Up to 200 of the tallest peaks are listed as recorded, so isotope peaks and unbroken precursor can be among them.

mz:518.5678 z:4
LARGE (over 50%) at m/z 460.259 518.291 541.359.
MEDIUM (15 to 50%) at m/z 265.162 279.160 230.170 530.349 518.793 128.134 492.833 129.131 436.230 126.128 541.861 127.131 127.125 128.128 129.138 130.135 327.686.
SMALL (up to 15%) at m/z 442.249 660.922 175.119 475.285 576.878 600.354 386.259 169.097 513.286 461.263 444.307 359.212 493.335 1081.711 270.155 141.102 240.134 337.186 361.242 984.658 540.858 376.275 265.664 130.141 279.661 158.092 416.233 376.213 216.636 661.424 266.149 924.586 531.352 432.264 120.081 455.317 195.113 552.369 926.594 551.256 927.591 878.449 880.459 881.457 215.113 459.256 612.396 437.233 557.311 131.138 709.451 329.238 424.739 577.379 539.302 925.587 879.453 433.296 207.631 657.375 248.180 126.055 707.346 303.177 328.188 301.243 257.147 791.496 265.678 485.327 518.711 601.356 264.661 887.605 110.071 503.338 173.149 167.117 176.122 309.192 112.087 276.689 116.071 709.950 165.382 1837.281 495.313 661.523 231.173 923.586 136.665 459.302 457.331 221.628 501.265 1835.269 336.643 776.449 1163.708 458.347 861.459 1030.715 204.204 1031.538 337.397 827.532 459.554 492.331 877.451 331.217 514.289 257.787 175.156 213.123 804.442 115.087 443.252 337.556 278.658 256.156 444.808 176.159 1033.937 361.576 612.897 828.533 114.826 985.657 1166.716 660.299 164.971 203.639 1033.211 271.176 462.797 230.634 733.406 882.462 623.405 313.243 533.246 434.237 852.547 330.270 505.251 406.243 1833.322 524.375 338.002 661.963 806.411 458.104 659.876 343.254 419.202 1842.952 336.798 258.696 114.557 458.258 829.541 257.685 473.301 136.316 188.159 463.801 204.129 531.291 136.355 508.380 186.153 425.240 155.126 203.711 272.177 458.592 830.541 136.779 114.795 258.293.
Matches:
1. (+229.16)-ETPPPPAAPPK(+229.16)PGK(+229.16) 0.99
Molecular formula: C88[13C]12H162N19[15N]3O24; Share of listed intensity explained: 55%; Bond coverage: 13 of 13; Source protein: Ras association (RalGDS/AF-6) and pleckstrin homology domains 1 (Raph1, F2Z3U3); Order not shown by the fragments: none
Marked peaks: 460.259 b2, 541.359 y6(2+), 230.170 intact tag, 530.349 y3, 128.134 reporter, 492.833 y5(2+), 129.131 reporter, 126.128 reporter, 541.861 y6(2+)+i, 127.131 reporter, 127.125 reporter, 128.128 reporter, 129.138 reporter, 130.135 reporter, 442.249 b2-H2O, 660.922 y9(2+), 576.878 y7(2+), 169.097 int(PA), 461.263 b2+i, 444.307 y4(2+), 359.212 b1, 493.335 y5(2+)+i, 1081.711 y6, 141.102 int(PA-CO), 240.134 int(PAA), 337.186 int(PPAA), 361.242 y6(3+), 984.658 y5, 376.275 y1, 130.141 reporter, 661.424 y9(2+)+i, 266.149 int(PPA), 531.352 y3+i, 432.264 a2, 455.317 int(PK(+229.16)), 195.113 int(PP), 552.369 int(PPK(+229.16)), 612.396 y8(2+), 557.311 b3, 131.138 reporter, 709.451 y10(2+), 577.379 y7(2+)+i, 539.302 b3-H2O, 433.296 y2, 791.496 int(PAAPPK(+229.16)), 265.678 y3(2+), 887.605 y4, 167.117 int(PP-CO), 709.950 y10(2+)+i, 231.173 intact tag+i, 331.217 a1, 443.252 b2-H2O+i, 444.808 y4(2+)+i, 361.576 y6(3+)+i, 612.897 y8(2+)+i, 985.657 y5+i, 733.406 b5-H2O, 623.405 int(APPK(+229.16)), 434.237 int(PPPAA), 473.301 y10(3+), 531.291 int(PPPPAA)

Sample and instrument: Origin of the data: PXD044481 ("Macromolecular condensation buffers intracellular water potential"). The sample material stems from Mus musculus. Sample conditions: material: primary lung fibroblasts; tmt channels: control, hypoosmotic, hyperosmotic, low temperature, high temperature (duplicates) mixed in one run. Enzyme: trypsin. MS/MS on Q Exactive, fragmentation by HCD.